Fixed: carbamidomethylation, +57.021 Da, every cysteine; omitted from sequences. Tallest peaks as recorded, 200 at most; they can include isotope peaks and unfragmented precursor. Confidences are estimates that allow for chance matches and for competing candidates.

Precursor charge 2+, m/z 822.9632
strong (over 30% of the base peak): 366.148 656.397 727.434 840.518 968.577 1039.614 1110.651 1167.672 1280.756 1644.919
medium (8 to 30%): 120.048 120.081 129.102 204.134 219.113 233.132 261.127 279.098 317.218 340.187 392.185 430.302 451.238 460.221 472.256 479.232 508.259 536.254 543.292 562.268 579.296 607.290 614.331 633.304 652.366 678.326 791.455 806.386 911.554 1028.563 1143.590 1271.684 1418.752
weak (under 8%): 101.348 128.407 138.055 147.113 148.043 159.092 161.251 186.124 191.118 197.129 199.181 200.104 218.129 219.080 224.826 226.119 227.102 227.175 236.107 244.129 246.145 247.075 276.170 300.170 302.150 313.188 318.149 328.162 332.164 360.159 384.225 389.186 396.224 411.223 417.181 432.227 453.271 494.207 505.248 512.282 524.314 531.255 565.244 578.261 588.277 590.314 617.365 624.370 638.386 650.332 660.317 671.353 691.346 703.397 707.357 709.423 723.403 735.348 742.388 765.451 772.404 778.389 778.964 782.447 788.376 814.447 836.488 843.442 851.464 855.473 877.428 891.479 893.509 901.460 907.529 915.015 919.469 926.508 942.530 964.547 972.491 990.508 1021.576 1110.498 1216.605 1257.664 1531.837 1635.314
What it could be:
1) LLFKDPDILSDLQK - fairly confident, 90%
Mods: none; Calculated monoisotopic mass: 1643.9134 Da; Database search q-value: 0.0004; Order not shown by the fragments: P6-I8, S10-D11, L12-Q13
Peak assignments: 120.081 is immonium F; 129.102 is y(1)-H2O; 147.113 is y(1); 199.181 is a(2); 227.175 is b(2); 590.314 is y(5); 617.365 is b(5); 703.397 is y(6); 814.447 is precursor-NH3^2+; 942.530 is b(8); 1028.563 is y(9); 1143.590 is y(10); 1257.664 is b(11); 1271.684 is y(11); 1418.752 is y(12); 1531.837 is y(13); 1644.919 is precursor

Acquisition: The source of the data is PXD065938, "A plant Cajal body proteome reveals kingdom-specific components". The sample was sourced from Nicotiana benthamiana. The sample: material: leaf nuclear fractions and isolated Cajal bodies; extract: fluorescence-activated sorted nuclei and particles, crosslink reversed; method: label-free, Orbitrap Exploris 480, top20 HCD; pooled peak list. Cleaved with trypsin. Fragment peaks have been charge-reduced to 1+ wherever their charge could be determined.